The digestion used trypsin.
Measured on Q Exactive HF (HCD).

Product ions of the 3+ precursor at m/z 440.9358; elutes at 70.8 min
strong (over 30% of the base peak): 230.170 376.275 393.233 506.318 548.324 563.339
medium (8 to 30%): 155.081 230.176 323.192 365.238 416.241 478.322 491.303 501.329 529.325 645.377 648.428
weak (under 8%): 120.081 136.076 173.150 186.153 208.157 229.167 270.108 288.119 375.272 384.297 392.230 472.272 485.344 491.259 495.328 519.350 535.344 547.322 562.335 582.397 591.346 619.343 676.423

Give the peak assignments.
ion	m/z
Y immonium	136.076
internal PG	155.081
cleaved tag	230.170
internal PGD	270.108
y4(2+)	323.192
a1	365.238
y1	376.275
b1	393.233
a2	478.322
y2	491.303
b2	506.318
a3	535.344
y3	548.324
b3	563.339
y4	645.377
a4	648.428
b4	676.423

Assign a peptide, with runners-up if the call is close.
(+229.16)-YLGIPGDK(+229.16) (confidence 99%)

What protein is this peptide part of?
Thioredoxin reductase 1, cytoplasmic (TXNRD1, Q16881), residues 317 to 324.

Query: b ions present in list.
b1, b2, b3 and b4.

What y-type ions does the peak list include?
y1, y2, y3 and y4.